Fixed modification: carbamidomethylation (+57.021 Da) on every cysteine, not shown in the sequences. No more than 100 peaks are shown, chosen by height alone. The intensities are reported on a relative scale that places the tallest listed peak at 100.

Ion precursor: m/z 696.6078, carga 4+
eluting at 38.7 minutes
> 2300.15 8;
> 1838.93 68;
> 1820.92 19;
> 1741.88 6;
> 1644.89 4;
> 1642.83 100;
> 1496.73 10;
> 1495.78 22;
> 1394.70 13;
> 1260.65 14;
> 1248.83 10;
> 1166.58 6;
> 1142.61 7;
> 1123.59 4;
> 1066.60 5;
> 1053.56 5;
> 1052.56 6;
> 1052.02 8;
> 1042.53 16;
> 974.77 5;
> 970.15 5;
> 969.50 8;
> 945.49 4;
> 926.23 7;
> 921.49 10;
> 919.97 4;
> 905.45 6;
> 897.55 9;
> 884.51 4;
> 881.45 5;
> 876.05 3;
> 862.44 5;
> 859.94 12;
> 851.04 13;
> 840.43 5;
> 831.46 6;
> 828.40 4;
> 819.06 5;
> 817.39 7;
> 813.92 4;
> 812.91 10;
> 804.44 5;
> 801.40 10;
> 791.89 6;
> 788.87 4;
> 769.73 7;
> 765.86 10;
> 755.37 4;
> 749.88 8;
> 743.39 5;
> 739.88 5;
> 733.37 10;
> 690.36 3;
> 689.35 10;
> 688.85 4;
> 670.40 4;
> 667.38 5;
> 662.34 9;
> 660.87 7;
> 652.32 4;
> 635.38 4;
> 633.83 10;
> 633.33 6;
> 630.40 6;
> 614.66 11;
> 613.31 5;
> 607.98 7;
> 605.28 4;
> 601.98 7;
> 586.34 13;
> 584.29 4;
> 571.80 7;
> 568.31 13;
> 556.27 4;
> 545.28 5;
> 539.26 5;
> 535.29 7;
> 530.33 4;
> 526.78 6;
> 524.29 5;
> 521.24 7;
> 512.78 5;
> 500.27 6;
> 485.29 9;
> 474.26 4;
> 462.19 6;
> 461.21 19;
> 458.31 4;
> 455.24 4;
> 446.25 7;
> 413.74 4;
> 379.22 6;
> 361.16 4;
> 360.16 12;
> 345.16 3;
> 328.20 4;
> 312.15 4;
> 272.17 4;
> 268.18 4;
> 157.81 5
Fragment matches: 1166.58 is y9; 633.33 is y10^2; 1394.70 is y11; 1642.83 is y13; 1741.88 is y14; 1838.93 is y15; 919.97 is y15^2; 733.37 is y18^3; 485.29 is b4; 586.34 is b5; 945.49 is b8; 1042.53 is b9; 535.29 is y4-H2O; 688.85 is y11-H2O^2; 689.35 is y11-NH3^2; 739.88 is y12-NH3^2; 812.91 is y13-H2O^2; 862.44 is y14-H2O^2; 1820.92 is y15-H2O; 1123.59 is b10-H2O
Plausible peptides:
1. GKWLTPFDPVFTEVDTFHLDKYK	highly likely
Explained intensity: 38%; Backbone bonds with an ion: 8 of 22; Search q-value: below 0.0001; Protein: Protein Z-dependent protease inhibitor (SERPINA10, Q9UK55); Position in protein: 240-262

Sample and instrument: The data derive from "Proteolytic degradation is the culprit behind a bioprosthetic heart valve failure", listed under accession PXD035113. Origin (species): Homo sapiens. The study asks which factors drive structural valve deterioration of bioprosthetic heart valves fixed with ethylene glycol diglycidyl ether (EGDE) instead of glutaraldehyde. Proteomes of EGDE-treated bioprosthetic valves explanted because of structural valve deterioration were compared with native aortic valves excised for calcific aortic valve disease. The peptides result from digestion with trypsin. MS instrument: maXis.